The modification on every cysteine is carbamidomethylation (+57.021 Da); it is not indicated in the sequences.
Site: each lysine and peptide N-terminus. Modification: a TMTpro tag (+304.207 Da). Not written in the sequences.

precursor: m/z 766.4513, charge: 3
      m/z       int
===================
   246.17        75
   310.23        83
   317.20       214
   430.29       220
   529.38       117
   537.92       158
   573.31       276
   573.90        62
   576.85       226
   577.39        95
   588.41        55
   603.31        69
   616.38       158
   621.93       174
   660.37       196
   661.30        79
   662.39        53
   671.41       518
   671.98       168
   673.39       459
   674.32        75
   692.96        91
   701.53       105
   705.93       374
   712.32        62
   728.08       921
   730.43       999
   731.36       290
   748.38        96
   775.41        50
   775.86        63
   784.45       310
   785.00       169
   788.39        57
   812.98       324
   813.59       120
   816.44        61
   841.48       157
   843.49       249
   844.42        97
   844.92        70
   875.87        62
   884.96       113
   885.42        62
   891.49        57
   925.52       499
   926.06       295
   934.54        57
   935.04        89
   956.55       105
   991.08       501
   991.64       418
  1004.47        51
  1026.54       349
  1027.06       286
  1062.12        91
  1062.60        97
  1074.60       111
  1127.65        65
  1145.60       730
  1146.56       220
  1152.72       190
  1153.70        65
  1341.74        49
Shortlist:
* LGLLDEEAPVLLGGSVLAAR - 0.99
Elemental formula: C97[13C]7H178N24[15N]2O31
Monoisotopic mass: 2296.3327 Da
Precursor mass error: -0.3 ppm
Backbone bonds with an ion: 16 of 19
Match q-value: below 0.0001
Order not shown by the fragments: L1-L3
Peak annotations: 730.43 -> y8+; 728.08 -> b11++; 1145.60 -> b8+; 671.41 -> b10++; 991.08 -> b17++; 925.52 -> b16-H2O++; 673.39 -> y7+; 1026.54 -> b18++; 812.98 -> b13++; 784.45 -> b12++; 731.36 -> y8+ iso1; 573.31 -> b8++; 843.49 -> y9+; 576.85 -> y12++; 1146.56 -> b8+ iso1; 430.29 -> y4+; 317.20 -> y3+; 1152.72 -> y12+; 621.93 -> b9++; 616.38 -> y6+; 537.92 -> b7++; 841.48 -> b14++; 529.38 -> y5+; 884.96 -> b15++; 1074.60 -> b7+; 701.53 -> b4+; 956.55 -> y10+; 1062.60 -> b19++; 844.42 -> y9+ iso1; 935.04 -> b16++; 246.17 -> y2+; 674.32 -> y7+ iso1; 603.31 -> y13-H2O++; 1127.65 -> b8-H2O+; 1153.70 -> y12+ iso1; 712.32 -> y8-H2O+; 816.44 -> b5+; 588.41 -> b3+; 775.41 -> b12-H2O++; 1341.74 -> b10+

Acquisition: Source organism: Streptomyces formicae. Conditions of this sample: material: whole-cell biomass; medium: SFM agar; time: 5 days growth. Digestion enzyme: trypsin. Run on Orbitrap Eclipse, fragmented with CID. Fragment m/z values are accurate only to about 0.5.